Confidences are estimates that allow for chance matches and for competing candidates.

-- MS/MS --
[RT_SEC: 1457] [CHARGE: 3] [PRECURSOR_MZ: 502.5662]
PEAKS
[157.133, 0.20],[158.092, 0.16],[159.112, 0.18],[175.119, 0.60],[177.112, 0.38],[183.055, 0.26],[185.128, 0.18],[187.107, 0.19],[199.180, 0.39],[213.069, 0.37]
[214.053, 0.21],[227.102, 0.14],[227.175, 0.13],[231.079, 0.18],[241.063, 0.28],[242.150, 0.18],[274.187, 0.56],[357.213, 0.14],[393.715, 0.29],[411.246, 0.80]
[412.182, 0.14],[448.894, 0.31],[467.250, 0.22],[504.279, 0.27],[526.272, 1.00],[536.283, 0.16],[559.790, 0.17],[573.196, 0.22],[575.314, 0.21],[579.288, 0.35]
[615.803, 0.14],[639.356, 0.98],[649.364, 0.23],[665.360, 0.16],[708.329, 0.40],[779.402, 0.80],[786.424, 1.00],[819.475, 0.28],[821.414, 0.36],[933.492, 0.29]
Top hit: C[Carbamidomethyl]PEN[Deamidated]AFFLDHVR (0.98)
Modified residues: carbamidomethylation on C1 and deamidation on N4; Calculated mass: 1504.6769 Da; Precursor error: -0.1 ppm; Backbone bonds with an ion: 7 of 11; Organism: Homo sapiens; Order taken from the database: C1-A5
Peak annotations: y6 (786.42); y4 (526.27); y5 (639.36); y3 (411.25); y1 (175.12); y2 (274.19); y6 2+ (393.72); y7 (933.49); b5 (573.20); y7 2+ (467.25); y1-NH3 (158.09); y10-H2O 2+ (615.80); internal PE (227.10)

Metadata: Taxonomy: Homo sapiens. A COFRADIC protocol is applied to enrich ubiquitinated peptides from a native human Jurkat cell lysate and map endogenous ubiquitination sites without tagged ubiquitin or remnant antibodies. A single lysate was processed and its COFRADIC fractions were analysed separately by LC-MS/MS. The sample: run type: fraction series; strain: Jurkat; material: cell lysate; extract: ubiquitinated peptides (COFRADIC enrichment); method: Q Exactive. The protease here was trypsin. Tandem mass spectra were obtained by HCD.